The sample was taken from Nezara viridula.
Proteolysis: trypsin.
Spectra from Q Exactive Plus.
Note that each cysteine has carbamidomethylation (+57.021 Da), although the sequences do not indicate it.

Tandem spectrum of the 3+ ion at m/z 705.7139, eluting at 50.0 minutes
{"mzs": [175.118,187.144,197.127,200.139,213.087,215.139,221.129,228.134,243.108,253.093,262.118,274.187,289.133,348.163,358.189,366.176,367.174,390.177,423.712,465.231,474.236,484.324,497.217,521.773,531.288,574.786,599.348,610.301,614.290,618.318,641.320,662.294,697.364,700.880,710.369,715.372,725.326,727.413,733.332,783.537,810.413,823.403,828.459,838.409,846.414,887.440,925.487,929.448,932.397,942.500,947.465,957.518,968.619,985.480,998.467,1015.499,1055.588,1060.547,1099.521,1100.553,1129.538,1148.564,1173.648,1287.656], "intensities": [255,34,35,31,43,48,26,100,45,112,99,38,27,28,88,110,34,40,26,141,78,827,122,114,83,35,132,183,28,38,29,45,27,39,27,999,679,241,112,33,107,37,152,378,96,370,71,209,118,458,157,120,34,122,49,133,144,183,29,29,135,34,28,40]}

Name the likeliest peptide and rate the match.
KCPFEAITIINLPSNLER
Match probability: 0.99

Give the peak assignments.
y(1) 175.12 | int. IT-CO 187.14 | int. IT-H2O 197.13 | int. IN-CO 200.14 | int. IT 215.14 | int. IN 228.13 | b(2) 289.13 | y(6)²⁺ 358.19 | b(6)²⁺ 367.17 | b(7)²⁺ 423.71 | b(8)-H2O²⁺ 465.23 | b(8)²⁺ 474.24 | b(9)-H2O²⁺ 521.77 | y(4) 531.29 | y(5) 618.32 | b(5) 662.29 | y(6)-H2O 697.36 | b(12)²⁺ 700.88 | y(6) 715.37 | y(13)²⁺ 727.41 | b(6) 733.33 | y(7) 828.46 | b(7) 846.41 | y(8)-NH3 925.49 | b(8)-H2O 929.45 | y(8) 942.50 | b(8) 947.47 | y(9) 1055.59 | b(9) 1060.55 | b(10) 1173.65 | b(11) 1287.66
Looks chimeric with: HDLMIDIFNQCQDPLVR [z=3] - b(2) 253.09 | y(2) 274.19 | b(3) 366.18 | y(4) 484.32 | b(4) 497.22 | y(5) 599.35 | b(5) 610.30 | b(6) 725.33 | b(7) 838.41 | y(7) 887.44 | b(8) 985.48 | y(8) 1015.50 | b(9) 1099.52 | y(9) 1129.54